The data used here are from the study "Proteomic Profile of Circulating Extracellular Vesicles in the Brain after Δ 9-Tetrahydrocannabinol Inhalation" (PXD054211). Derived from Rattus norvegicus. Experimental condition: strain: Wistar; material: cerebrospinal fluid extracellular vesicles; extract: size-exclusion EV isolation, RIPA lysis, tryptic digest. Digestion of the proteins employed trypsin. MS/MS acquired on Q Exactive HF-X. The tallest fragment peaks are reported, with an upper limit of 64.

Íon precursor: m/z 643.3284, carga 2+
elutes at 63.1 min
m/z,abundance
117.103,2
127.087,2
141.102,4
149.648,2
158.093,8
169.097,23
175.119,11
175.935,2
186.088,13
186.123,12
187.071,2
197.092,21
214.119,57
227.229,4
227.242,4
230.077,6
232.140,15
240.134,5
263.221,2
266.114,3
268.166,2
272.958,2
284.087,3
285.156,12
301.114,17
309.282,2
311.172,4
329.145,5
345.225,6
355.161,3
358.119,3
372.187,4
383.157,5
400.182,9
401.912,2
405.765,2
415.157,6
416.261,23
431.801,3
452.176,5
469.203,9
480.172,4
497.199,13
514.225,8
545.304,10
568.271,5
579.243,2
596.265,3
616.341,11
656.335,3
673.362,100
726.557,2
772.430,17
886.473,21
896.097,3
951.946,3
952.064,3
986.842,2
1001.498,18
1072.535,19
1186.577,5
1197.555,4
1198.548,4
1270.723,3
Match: VNADNVGAEALGR
Assignment confidence: 99%
Modified residues: none | Mass error: +0.0 ppm | Matched intensity: 78% | Bond coverage: 12 of 12 | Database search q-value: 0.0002 | From protein: Hemoglobin subunit beta-2 (P11517) | Location: 19-31 | Species: Rattus norvegicus | Neutral mass: 1284.642 Da
Peak labels: y1-NH3 = 158.093, y1 = 175.119, internal NA = 186.088, a2 = 186.123, internal AD = 187.071, b2-NH3 = 197.092, b2 = 214.119, internal DN = 230.077, y2 = 232.140, b3 = 285.156, internal NAD = 301.114, internal DNV = 329.145, y3 = 345.225, a4 = 372.187, b4-NH3 = 383.157, b4 = 400.182, internal NADN = 415.157, y4 = 416.261, b5-NH3 = 497.199, b5 = 514.225, y5 = 545.304, b6-NH3 = 596.265, y6 = 616.341, y7-NH3 = 656.335, y7 = 673.362, y8 = 772.430, y9 = 886.473, y10 = 1001.498, y11 = 1072.535, y12 = 1186.577